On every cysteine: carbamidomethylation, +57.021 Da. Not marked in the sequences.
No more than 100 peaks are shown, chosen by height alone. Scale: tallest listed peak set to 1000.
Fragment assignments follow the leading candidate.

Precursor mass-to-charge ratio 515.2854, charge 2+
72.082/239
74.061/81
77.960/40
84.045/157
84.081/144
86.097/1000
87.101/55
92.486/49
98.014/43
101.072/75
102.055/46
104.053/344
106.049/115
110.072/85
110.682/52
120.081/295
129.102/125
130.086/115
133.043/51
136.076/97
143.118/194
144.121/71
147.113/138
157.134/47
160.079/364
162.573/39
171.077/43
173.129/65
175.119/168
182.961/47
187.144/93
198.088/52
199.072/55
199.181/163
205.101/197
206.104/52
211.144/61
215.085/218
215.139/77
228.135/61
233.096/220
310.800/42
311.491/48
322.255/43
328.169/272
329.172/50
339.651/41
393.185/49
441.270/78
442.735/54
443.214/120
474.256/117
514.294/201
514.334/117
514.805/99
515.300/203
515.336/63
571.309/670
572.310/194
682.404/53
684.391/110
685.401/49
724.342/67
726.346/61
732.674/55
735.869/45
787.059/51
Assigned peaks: imm T at 74.06, imm E-H2O at 84.05, imm K-NH3 at 84.08, imm L/I at 86.10, imm L/I+i at 87.10, imm E at 102.06, imm M at 104.05, y1-H2O at 129.10, y1-NH3 at 130.09, y1 at 147.11, internal-TI-CO at 187.14, a2 at 205.10, a2+i at 206.10, internal-LP at 211.14, b2-H2O at 215.09, internal-TI at 215.14, b2 at 233.10, b3-H2O at 328.17, b3-H2O+i at 329.17, y4 at 474.26, y5 at 571.31, y5+i at 572.31, y6 at 684.39, y6+i at 685.40
Sequence: MTILPPTEK
Estimated confidence: confident
Modifications: none | Molecular formula: C46H80N10O14S | Theoretical neutral mass: 1028.5576 Da | Precursor mass error: -1.3 ppm | Share of listed intensity explained: 53% | Stretches of unproven order: M1-T2, P6-E8

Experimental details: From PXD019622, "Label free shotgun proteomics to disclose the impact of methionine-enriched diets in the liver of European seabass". The analysed material came from Dicentrarchus labrax. Conditions of this sample: material: liver; time: 85 days of feeding. The proteins had been digested by trypsin. Instrument = Q Exactive.